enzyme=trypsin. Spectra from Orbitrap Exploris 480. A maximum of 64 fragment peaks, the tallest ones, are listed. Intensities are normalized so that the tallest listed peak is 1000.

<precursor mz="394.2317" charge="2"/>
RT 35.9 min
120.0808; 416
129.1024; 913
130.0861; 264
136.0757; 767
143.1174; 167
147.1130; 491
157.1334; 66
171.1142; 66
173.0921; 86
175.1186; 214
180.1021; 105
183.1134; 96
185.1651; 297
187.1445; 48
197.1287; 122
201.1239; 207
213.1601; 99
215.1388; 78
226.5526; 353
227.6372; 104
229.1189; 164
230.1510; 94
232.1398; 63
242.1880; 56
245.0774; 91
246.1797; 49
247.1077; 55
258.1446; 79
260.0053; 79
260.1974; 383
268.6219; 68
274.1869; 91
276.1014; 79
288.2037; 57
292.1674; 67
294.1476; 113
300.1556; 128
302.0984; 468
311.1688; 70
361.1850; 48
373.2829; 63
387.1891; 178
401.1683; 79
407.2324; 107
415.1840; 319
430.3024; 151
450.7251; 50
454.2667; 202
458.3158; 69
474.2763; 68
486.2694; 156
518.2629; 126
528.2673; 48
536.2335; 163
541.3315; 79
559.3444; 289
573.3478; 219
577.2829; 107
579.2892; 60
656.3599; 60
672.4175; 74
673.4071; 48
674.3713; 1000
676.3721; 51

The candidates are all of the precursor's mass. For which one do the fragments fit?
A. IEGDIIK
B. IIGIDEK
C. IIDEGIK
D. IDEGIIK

(D)
Tally of matched b and y ions: 7 for A, 2 for B, 4 for C and 9 for D.

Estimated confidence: high, 99%
Peak labels: 147.1130 is y1 | 260.1974 is y2 | 373.2829 is y3 | 430.3024 is y4 | 559.3444 is y5 | 674.3713 is y6 | 229.1189 is b2 | 415.1840 is b4 | 528.2673 is b5 | 129.1024 is y1-H2O | 130.0861 is y1-NH3 | 242.1880 is y2-H2O | 541.3315 is y5-H2O | 656.3599 is y6-H2O | 201.1239 is a2 | 387.1891 is a4 | 300.1556 is int EGI | 302.0984 is int DEG